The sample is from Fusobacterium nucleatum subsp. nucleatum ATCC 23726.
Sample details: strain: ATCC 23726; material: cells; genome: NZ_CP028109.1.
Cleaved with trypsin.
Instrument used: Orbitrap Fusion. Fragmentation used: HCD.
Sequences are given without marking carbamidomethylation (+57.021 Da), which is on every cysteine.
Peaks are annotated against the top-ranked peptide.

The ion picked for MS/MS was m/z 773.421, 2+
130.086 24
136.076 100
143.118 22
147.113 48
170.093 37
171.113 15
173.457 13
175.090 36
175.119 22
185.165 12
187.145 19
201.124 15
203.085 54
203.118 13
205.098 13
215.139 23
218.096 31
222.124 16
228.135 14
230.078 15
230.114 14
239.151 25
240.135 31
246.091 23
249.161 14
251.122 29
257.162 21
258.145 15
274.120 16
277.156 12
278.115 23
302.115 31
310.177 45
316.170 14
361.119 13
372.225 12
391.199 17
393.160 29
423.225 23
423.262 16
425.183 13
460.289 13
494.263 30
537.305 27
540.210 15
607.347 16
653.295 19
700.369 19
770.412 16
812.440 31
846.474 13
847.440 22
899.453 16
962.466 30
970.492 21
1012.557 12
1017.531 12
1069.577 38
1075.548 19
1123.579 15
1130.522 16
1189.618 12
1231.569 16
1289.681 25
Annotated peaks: immonium Y at 136.076 | y1 at 147.113 | y2 at 310.177 | b2-NH3 at 240.135 | y7 at 962.466 | y4 at 537.305 | y10 at 1289.681 | b2-H2O at 239.151 | y1-NH3 at 130.086 | y6 at 847.440 | b2 at 257.162 | y5 at 700.369 | y8 at 1075.548 | internal YNL at 391.199 | y3 at 423.262 | b9 at 1123.579 | internal DFYN at 540.210 | b7 at 846.474 | internal FYN at 425.183
Proposed sequence: KQTLIDFYNLYK
Posterior probability: 99%
Other candidates: none
Mods: none
Monoisotopic mass: 1544.8239 Da
Cleavages seen: 9 of 11
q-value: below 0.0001
Species: Fusobacterium nucleatum
Measured neutral mass: 1544.827 Da
Stretches of unproven order: K1-Q2, T3-L4
Looks chimeric with: MALTCAEYLAFEK [z=2] - b2 at 203.085 | b3 at 316.170 | y3 at 423.225 | y4 at 494.263 | y5 at 607.347 | y6 at 770.412 | y7 at 899.453 | y8 at 970.492 | y9 at 1130.522 | y10 at 1231.569